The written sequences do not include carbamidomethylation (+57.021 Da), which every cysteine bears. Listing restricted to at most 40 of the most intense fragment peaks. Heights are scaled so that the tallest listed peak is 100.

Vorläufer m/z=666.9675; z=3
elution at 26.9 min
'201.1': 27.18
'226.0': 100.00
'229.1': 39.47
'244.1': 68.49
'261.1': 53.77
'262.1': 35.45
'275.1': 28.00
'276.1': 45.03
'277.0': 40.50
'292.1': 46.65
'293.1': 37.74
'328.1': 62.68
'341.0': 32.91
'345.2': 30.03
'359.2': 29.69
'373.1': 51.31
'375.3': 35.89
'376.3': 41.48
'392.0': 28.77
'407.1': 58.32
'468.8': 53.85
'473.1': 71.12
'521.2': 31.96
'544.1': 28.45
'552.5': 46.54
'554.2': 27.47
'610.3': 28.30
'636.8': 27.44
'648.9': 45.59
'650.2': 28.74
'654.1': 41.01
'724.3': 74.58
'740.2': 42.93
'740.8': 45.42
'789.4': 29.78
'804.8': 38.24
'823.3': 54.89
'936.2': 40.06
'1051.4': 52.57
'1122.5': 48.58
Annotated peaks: b2-H2O+ = 226.0, y7+ = 724.3, y5+ = 473.1, y8+ = 823.3, y9++ = 468.8, y10+ = 1051.4, b3-H2O+ = 373.1, y11+ = 1122.5, y15++ = 740.8, y13++ = 654.1, y16++ = 804.8, y3+ = 359.2, y6+ = 610.3
Top candidate: ENFEGDGQADLVNHGGPDK
P(correct): 0.99
Could also be: none
Mods: none; Elemental formula: C83H123N25O33; Theoretical neutral mass: 1997.8715 Da; Mass error: +4.6 ppm; Explained intensity: 39%; Cleavages seen: 11 of 18; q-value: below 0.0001; Protein: Uncharacterized protein YflK (yflK, O34542); Measured neutral mass: 1997.881 Da; Residues the ladder does not order: E1-F3, G5-D6, G7-Q8, P17-K19

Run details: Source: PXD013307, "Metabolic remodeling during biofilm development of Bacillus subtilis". Species sampled: Bacillus subtilis subsp. subtilis NCIB 3610 = ATCC 6051 = DSM 10. The sample: strain: NCIB 3610; material: pellicle biofilm cells; time: 32 h. Peptides were produced with trypsin as the protease. The fragmentation method was HCD. Low-resolution MS/MS; allow 0.5 m/z on fragment masses.